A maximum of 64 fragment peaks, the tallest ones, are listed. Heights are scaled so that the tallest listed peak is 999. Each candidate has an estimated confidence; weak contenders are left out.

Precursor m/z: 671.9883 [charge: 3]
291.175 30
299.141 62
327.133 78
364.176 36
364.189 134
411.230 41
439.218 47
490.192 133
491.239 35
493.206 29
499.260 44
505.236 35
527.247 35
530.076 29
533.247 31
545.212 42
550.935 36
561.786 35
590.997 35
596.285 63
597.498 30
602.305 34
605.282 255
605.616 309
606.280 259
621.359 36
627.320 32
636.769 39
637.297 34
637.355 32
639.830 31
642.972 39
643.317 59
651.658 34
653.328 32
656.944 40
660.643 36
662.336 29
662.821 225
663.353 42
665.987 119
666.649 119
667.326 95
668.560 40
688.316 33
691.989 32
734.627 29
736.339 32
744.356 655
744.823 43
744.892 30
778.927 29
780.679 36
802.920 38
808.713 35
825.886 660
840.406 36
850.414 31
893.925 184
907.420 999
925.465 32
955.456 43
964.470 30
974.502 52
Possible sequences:
1. SLYYYIQQDTKGDYQ(+0.98)K, 85%
2. something unlisted, 15%
PTMs: deamidation on Q15
Chemical formula: C92H132N20O31
Theoretical neutral mass: 2012.9367 Da
Error: +3.1 ppm
Matched intensity: 66%
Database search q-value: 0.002
From protein: Annexin A2 (ANXA2, P04272)
Position in protein: 314-329
Fragment assignments: [(439.218, "y_3"), (840.406, "y_7"), (606.280, "y_10++"), (662.821, "y_11++"), (744.356, "y_12++"), (825.886, "y_13++"), (907.420, "y_14++"), (605.282, "y_14+++"), (642.972, "y_15+++"), (364.189, "b_3"), (527.247, "b_4"), (533.247, "y_9-H2O++"), (955.456, "y_15-NH3++"), (665.987, "p-H2O+++"), (299.141, "internal YY-CO"), (327.133, "internal YY"), (605.616, "y_14+++ isotope")]

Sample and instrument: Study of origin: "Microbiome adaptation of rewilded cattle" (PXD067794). The sample was obtained from Bos taurus. Sample details: material: feces; setting: rewilded free-ranging herd, forest and coastal foraging; extract: microbial cell protein, in-gel tryptic digest. Protease for the digest: trypsin. The data come from timsTOF Pro.